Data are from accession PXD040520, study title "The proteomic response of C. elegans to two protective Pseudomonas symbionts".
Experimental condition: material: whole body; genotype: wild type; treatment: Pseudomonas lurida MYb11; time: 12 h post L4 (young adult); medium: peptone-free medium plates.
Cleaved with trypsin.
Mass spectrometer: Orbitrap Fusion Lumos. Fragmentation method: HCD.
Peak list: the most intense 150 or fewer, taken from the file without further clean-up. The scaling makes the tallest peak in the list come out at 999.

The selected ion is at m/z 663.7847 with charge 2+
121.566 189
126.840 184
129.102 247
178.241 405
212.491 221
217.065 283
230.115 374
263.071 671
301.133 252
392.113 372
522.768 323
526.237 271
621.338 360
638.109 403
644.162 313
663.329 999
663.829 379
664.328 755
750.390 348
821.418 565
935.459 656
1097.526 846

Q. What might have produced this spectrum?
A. M(+15.99)DENAENFNVK
Assignment confidence: very strong, 99%

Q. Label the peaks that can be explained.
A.
263.071,b2
935.459,y8
821.418,y7
392.113,b3
621.338,y5
129.102,y1-H2O

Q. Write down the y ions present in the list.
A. y5, y7 and y8.

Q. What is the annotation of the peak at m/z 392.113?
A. That's b3 at m/z 392.113, in other words the first 3 residues (MDE), charge 1+.

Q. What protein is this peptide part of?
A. Nose resistant-to-fluoxetine protein N-terminal domain-containing protein (oac-20, O45470), residues 708 to 718.

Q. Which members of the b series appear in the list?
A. b2 and b3.